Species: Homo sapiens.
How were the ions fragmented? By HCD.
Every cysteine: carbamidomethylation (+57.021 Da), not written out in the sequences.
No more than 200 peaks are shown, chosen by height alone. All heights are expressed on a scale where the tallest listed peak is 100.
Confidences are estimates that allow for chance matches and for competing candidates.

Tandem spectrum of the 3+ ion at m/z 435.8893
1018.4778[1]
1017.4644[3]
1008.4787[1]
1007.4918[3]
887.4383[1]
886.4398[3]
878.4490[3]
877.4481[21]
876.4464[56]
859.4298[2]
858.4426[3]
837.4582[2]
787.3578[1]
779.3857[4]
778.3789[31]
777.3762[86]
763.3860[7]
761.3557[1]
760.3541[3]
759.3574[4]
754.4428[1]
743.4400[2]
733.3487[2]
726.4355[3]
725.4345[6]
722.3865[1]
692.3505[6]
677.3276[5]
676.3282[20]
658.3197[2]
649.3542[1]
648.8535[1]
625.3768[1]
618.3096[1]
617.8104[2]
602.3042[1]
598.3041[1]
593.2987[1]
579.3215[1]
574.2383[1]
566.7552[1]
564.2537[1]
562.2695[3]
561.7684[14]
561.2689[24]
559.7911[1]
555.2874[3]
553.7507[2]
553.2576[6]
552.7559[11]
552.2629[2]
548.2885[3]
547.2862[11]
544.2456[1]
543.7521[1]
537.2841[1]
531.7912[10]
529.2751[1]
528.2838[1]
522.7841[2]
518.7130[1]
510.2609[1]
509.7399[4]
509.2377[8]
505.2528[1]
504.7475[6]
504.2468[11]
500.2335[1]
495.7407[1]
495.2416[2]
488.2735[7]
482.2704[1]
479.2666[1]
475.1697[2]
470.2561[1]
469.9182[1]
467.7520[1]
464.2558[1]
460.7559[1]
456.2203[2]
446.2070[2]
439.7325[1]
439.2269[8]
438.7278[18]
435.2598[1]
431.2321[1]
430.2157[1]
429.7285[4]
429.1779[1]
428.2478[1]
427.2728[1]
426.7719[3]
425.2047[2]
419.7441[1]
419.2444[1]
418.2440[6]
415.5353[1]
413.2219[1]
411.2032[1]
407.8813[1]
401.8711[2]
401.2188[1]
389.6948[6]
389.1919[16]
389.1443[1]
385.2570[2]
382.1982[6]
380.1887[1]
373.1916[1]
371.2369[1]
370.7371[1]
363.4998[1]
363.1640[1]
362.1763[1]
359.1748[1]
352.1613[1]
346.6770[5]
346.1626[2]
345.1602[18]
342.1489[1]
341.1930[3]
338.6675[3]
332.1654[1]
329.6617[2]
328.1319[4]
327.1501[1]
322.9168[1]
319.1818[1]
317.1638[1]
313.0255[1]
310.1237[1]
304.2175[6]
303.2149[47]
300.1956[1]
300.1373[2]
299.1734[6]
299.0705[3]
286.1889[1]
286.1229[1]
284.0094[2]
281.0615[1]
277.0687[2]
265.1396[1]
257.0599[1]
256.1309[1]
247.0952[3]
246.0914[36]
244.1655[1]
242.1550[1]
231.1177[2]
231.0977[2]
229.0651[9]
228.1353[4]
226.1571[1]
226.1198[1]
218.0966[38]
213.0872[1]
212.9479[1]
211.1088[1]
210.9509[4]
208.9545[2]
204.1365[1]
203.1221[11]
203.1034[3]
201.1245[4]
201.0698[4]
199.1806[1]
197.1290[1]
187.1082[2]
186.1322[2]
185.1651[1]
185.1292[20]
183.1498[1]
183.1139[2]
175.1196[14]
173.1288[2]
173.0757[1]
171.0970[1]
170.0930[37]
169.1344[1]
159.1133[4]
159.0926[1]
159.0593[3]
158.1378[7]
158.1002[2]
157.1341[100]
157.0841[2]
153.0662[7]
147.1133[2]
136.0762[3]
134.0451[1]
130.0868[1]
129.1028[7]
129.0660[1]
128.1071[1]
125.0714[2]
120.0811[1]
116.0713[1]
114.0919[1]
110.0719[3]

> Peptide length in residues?
The peptide is 11 residues long.

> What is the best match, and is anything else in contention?
AINMVTEEDKR
Confidence in the match: secure, 99%

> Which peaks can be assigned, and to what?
[(157.1341, "a2+"), (158.1378, "a2+ isotope"), (173.1288, "VT-CO internal"), (175.1196, "y1+"), (183.1139, "VT-H2O internal"), (185.1292, "b2+"), (186.1322, "b2+ isotope"), (201.1245, "VT internal"), (203.1034, "TE-CO internal"), (203.1221, "MV-CO internal"), (213.0872, "TE-H2O internal"), (218.0966, "NM-CO internal"), (228.1353, "IN internal"), (231.0977, "TE internal"), (231.1177, "MV internal"), (246.0914, "NM internal"), (247.0952, "NM internal isotope"), (265.1396, "y4-H2O++"), (286.1889, "y2-NH3+"), (299.1734, "b3+"), (303.2149, "y2+"), (304.2175, "y2+ isotope"), (329.6617, "y5-H2O++"), (332.1654, "MVT internal"), (338.6675, "y5++"), (345.1602, "NMV internal"), (346.1626, "NMV internal isotope"), (359.1748, "INM internal"), (380.1887, "y6-H2O++"), (389.1919, "y6++"), (389.6948, "y6++ isotope"), (401.2188, "y3-NH3+"), (418.2440, "y3+"), (419.2444, "y3+ isotope"), (430.2157, "b4+"), (438.7278, "y7++"), (439.2269, "y7++ isotope"), (439.7325, "y7++ 2nd isotope"), (446.2070, "NMVT internal"), (475.1697, "TEED internal"), (495.2416, "y8-H2O++"), (495.7407, "y8-H2O++ isotope"), (504.2468, "y8++"), (504.7475, "y8++ isotope"), (505.2528, "y8++ 2nd isotope"), (529.2751, "y4-H2O+"), (547.2862, "y4+"), (548.2885, "y4+ isotope"), (552.2629, "y9-H2O++"), (552.7559, "y9-NH3++"), (553.2576, "y9-NH3++ isotope"), (561.2689, "y9++"), (561.7684, "y9++ isotope"), (562.2695, "y9++ 2nd isotope"), (617.8104, "y10++"), (618.3096, "y10++ isotope"), (658.3197, "y5-H2O+"), (676.3282, "y5+"), (677.3276, "y5+ isotope"), (777.3762, "y6+"), (778.3789, "y6+ isotope"), (779.3857, "y6+ 2nd isotope"), (858.4426, "y7-H2O+"), (876.4464, "y7+"), (877.4481, "y7+ isotope"), (878.4490, "y7+ 2nd isotope"), (1007.4918, "y8+")]

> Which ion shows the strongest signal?
m/z 157.1341, ion a2+, the first 2 residues (AI), charge 1+, minus CO.

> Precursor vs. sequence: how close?
The error is +5.1 ppm, given a calculated m/z of 435.8871.

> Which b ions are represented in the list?
b2, b3 and b4.